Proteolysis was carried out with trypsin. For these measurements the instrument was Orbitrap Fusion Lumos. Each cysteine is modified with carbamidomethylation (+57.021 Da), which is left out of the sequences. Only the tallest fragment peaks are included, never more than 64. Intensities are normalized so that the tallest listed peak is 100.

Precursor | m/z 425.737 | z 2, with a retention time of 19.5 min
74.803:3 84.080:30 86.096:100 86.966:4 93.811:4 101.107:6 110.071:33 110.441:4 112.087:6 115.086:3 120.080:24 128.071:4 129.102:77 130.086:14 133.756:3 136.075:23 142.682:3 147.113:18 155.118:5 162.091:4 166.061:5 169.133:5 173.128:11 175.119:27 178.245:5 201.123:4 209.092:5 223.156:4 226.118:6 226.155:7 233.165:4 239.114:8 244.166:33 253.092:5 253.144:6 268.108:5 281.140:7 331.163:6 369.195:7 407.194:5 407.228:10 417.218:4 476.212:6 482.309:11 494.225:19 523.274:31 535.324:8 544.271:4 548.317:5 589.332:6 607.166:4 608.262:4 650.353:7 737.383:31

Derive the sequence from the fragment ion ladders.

Precursor (2+) at m/z 425.737: neutral mass 849.459 Da.

y series, read from the C-terminus, beginning at water plus a proton (19.018):
y1 147.113: +128.095 = K
y2 244.166: +97.053 = P
y3 407.228: +163.062 = Y
y4 535.324: +128.096 = K
y5 650.353: +115.029 = D
y6 737.383: +87.030 = S
The whole peptide (MH+) lies 113.08 above the last y ion, matching L/I

LSDKYPK, calculated mass 849.460 Da, is the peptide that was matched. The steps do not tell L from I, so the letters chosen there are not shown by the ladders.

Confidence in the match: 99%
Explained peaks: 147.113 y1+, 244.166 y2+, 407.228 y3+, 535.324 y4+, 650.353 y5+, 737.383 y6+, 369.195 y6++, 201.123 b2+, 129.102 y1-H2O+, 130.086 y1-NH3+, 226.155 y2-H2O+, 173.128 a2+, 331.163 int SDK, 407.194 int DKY, 494.225 int SDKY, 84.080 imm(K-NH3), 86.096 imm(L/I), 101.107 imm(K), 136.075 imm(Y)